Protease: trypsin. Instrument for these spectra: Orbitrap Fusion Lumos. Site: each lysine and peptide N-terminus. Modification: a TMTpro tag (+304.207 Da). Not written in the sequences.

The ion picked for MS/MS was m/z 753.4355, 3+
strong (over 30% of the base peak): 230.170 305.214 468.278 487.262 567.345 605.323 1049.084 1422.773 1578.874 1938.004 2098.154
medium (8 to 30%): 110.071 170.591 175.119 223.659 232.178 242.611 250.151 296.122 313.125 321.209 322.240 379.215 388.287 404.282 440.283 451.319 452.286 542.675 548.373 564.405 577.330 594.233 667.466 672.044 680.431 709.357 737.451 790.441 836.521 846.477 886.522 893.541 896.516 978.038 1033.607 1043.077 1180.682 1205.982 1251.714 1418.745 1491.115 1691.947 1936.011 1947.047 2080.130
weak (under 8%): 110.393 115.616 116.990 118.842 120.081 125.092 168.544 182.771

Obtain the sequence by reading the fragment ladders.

Precursor m/z 753.4355 at 3+ works out to 2257.285 Da neutral mass.

y series, C-terminal end first, starting from the mass of water plus a proton (19.018):
y1 175.119: +156.101 = R
y 487.262: +312.143 = a gap of unknown composition
y 1033.607: +546.345 = tentatively K(+304.21) + N, order unknown
y 1180.682: +147.075 = F
y 1251.714: +71.032 = A
y 1422.773: +171.059 = tentatively G + N, order unknown
y 1578.874: +156.101 = tentatively R, or G + V, order unknown
y 1691.947: +113.073 = L/I
Remainder from the last y ion to MH+: 566.34 = tentatively V + Y, after taking off the terminal +304.21, order unknown

For the b series, read from the N-terminus and start from a proton (1.007):
b1 468.278: +467.271 = Y with the terminal +304.21
b2 567.345: +99.067 = V
b3 680.431: +113.086 = L/I
b4 737.451: +57.020 = G
b5 836.521: +99.070 = V
b6 893.541: +57.020 = G

b 893.541 plus y 1251.714 differs from the neutral mass plus two protons by 114.04 = N

These singly charged ions give only part of the sequence: YVLGVGNAF{546.345}{312.143}R. Any L could be I.

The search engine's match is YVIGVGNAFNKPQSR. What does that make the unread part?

546.345 Da is NK(tmtpro), whose residues add up to 546.345.
312.143 Da is PQS, whose residues add up to 312.143.
The whole peptide comes to 2257.283 Da, against 2257.285 measured.

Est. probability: 99%
Ion assignments: 120.081 Imm-F | 175.119 y1+ | 305.214 whole tag | 440.283 a1+ | 468.278 b1+ | 487.262 y4+ | 567.345 b2+ | 680.431 b3+ | 737.451 b4+ | 836.521 b5+ | 846.477 y13++ | 886.522 b11++ | 893.541 b6+ | 1033.607 y6+ | 1180.682 y7+ | 1251.714 y8+ | 1422.773 y10+ | 1578.874 y12+ | 1691.947 y13+